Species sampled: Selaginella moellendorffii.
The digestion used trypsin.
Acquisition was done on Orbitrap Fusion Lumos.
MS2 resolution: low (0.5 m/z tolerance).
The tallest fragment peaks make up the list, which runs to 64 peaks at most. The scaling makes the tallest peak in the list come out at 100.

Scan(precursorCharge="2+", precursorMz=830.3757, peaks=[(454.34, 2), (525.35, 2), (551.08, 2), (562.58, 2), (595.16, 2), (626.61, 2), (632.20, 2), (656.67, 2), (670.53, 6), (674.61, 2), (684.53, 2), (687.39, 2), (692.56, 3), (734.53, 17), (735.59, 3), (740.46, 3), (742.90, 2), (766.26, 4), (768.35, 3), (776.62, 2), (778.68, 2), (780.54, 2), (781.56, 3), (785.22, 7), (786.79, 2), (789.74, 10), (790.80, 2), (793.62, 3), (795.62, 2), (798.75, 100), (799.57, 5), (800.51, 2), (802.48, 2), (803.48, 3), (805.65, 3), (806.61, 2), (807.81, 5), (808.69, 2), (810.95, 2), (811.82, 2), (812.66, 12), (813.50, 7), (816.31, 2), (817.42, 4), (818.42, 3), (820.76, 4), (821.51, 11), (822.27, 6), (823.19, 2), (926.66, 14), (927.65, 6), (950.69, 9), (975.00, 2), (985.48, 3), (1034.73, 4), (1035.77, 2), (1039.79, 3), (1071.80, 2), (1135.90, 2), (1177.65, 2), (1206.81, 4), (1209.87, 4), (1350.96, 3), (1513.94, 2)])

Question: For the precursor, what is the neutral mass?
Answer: That works out to 1658.737 Da: (m/z − 1.00728) × 2.

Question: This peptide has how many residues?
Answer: Its length is 15 residues.

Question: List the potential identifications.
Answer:
1. M[+15.9949]FRPADGNETAGSYK, probability 99%

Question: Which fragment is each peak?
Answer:
734.53  b6
926.66  y9
821.51  precursor-18^2
927.65  y9 13C
1206.81  b11
1209.87  y12
1034.73  b9
735.59  b6 13C
1350.96  b13
1035.77  b9 13C
454.34  y4

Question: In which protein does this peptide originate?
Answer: transketolase (SELMODRAFT_161485, D8T6I4), residues 461 to 475 (other genes whose proteins hold it: 1).

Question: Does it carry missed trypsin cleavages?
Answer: The peptide contains none.

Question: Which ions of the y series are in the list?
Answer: y4, y9 and y12.